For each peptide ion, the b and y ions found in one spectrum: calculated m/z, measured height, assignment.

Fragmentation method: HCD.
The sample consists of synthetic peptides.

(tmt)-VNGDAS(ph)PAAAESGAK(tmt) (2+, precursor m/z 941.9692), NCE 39
329.239 490 b1
376.276 599 y1
443.282 270 b2
447.313 160 y2
500.303 100 b3
504.334 310 y3
591.366 490 y4
615.330 999 b4
686.367 200 b5
720.409 190 y5
791.446 290 y6
862.483 210 y7
933.520 60 y8
1021.455 10 b8
1030.573 480 y9
1092.492 10 b9

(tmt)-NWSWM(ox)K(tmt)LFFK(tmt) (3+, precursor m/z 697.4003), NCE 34
344.213 333 b1
376.276 666 y1
523.344 333 y2
654.352 333 b6²⁺
670.413 999 y3
710.894 333 b7²⁺

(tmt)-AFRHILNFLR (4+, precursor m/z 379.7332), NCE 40
175.119 869 y1
247.817 40 b4³⁺
288.203 480 y2
301.207 310 b1
302.692 999 b3²⁺
371.222 619 b4²⁺
427.764 140 b5²⁺
435.271 210 y3
448.276 270 b2
541.327 40 b7²⁺
549.314 300 y4
604.377 599 b3
662.398 30 y5
671.403 40 b9²⁺
741.436 50 b4

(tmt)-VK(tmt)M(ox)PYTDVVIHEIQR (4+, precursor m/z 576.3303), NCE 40
175.119 408 y1
303.178 102 y2
329.239 61 b1
341.685 469 y5²⁺
343.752 224 b2²⁺
398.227 61 y6²⁺
416.262 326 y3
417.270 387 b3²⁺
545.304 612 y4
547.328 102 b5²⁺
597.852 61 b6²⁺
655.365 999 b7²⁺
682.363 816 y5
686.497 20 b2
704.899 265 b8²⁺
754.433 122 b9²⁺
795.447 449 y6
894.516 143 y7
993.584 61 y8
1108.611 41 y9
1209.659 41 y10

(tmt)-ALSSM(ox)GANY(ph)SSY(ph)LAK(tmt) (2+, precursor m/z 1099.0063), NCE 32
301.207 549 b1
376.276 999 y1
414.291 729 b2
447.313 480 y2
501.323 400 b3
560.397 280 y3
588.355 300 b4
735.391 200 b5
803.427 100 y4
863.449 80 b7
890.459 180 y5
977.492 400 y6
1220.522 170 y7
1405.600 70 y9
1462.622 190 y10
1783.721 80 y13

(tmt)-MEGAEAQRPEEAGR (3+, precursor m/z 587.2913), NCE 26
175.119 100 y1
303.178 370 y3
329.661 100 y6²⁺
361.211 50 b1
407.712 10 y7²⁺
432.220 120 y4
471.741 20 y8²⁺
490.253 100 b2
507.260 999 y9²⁺
547.275 20 b3
551.779 380 b8²⁺
600.306 20 b9²⁺
618.312 90 b4
635.810 220 y12²⁺
658.315 350 y6
664.827 220 b10²⁺
700.332 90 y13²⁺
729.348 599 b11²⁺
747.354 450 b5
764.867 110 b12²⁺
793.378 240 b13²⁺
946.450 20 b7

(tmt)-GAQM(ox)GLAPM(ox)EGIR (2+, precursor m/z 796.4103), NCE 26
175.119 420 y1
287.192 130 b1
345.224 789 y3
358.229 260 b2
474.267 90 y4
486.287 280 b3
633.323 180 b4
690.344 80 b5
718.355 410 y6
789.392 719 y7
803.428 370 b6
874.465 999 b7
902.476 50 y8
959.498 220 y9
1106.533 100 y10
1118.554 50 b9
1234.592 70 y11
1247.596 250 b10
1304.618 50 b11
1305.629 50 y12
1417.702 140 b12

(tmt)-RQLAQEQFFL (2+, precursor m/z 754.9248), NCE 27
279.170 160 y2
386.271 30 b1
413.758 20 b5²⁺
426.239 30 y3
478.280 170 b6²⁺
514.330 20 b2
542.309 460 b7²⁺
554.297 20 y4
615.843 959 b8²⁺
627.414 40 b3
689.377 999 b9²⁺
826.510 40 b5
955.552 50 b6
1083.611 80 b7
1230.679 80 b8

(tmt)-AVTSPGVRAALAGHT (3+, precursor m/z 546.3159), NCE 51
120.066 60 y1
257.124 200 y2
301.207 999 b1
314.146 50 y3
385.183 10 y4
400.276 599 b2
499.303 360 b8²⁺
501.323 490 b3
534.822 130 b9²⁺
570.340 519 b10²⁺
588.355 769 b4
626.882 200 b11²⁺
662.401 90 b12²⁺
690.912 60 b13²⁺
742.430 509 b6
759.441 20 b14²⁺
841.498 120 b7
1068.636 70 b9
1139.673 80 b10

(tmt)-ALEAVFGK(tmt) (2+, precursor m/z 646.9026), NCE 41
301.207 829 b1
376.276 270 y1
414.291 400 b2
433.297 490 y2
543.334 839 b3
580.366 699 y3
614.371 999 b4
679.434 280 y4
713.440 589 b5
750.471 320 y5
860.508 150 b6
879.514 200 y6
917.529 60 b7
992.598 170 y7

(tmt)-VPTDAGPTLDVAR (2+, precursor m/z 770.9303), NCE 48
175.119 999 y1
246.156 170 y2
329.239 639 b1
345.224 879 y3
460.251 80 y4
573.336 40 y5
642.366 240 b4
674.383 20 y6
713.403 60 b5
770.425 130 b6
771.436 90 y7
828.457 50 y8
899.495 160 y9
1014.521 20 y10
1115.569 10 y11
1212.622 30 y12

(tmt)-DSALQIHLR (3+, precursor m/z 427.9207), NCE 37
175.119 300 y1
213.135 110 y3²⁺
269.677 20 y4²⁺
288.203 180 y2
345.197 120 b1
425.262 340 y3
432.229 609 b2
503.266 999 b3
538.346 260 y4
616.350 340 b4
666.405 180 y5
744.409 130 b5
779.489 30 y6

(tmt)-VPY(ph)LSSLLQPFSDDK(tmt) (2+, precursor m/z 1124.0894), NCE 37
329.239 999 b1
376.276 599 y1
426.291 30 b2
491.303 280 y2
606.330 60 y3
669.321 40 b3
693.362 120 y4
782.405 20 b4
840.430 30 y5
937.483 500 y6
1065.541 50 y7
1069.553 20 b7
1178.625 40 y8
1182.637 40 b8
1291.710 20 y9
1310.696 40 b9
1378.742 20 y10
1465.774 20 y11
1918.940 20 y14